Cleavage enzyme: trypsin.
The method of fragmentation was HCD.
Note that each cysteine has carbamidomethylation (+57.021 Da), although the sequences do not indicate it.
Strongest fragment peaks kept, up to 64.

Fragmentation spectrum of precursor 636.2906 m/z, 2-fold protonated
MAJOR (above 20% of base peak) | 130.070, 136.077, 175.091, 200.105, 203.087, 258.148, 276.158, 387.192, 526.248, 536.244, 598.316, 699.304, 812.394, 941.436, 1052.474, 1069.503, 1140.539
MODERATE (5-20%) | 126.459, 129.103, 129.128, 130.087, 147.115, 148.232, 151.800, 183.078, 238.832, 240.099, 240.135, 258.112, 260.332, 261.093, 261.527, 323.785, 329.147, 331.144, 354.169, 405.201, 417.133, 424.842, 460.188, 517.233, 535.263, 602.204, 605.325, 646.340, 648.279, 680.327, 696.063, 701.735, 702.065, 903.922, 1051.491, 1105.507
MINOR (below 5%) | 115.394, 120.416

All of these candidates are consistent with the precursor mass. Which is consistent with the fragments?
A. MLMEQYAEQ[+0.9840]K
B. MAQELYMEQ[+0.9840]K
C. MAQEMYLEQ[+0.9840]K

Which one? B, MAQELYMEQ[+0.9840]K. Matched ions (b and y): 4 for A, 12 for B and 10 for C.

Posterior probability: 0.99
Labelled peaks:
129.103	y1-H2O
130.087	y1-NH3
136.077	Imm-Y
147.115	y1
175.091	a2
200.105	AQ internal
203.087	b2
240.099	QE-H2O internal
258.112	QE internal
258.148	y2-H2O
261.093	ME internal
276.158	y2
329.147	AQE internal
331.144	b3
387.192	y3-H2O
405.201	y3
460.188	b4
526.248	y8-H2O^2+
535.263	y8^2+
536.244	y4
699.304	y5
812.394	y6
941.436	y7
1051.491	y8-H2O
1052.474	y8-NH3
1069.503	y8
1140.539	y9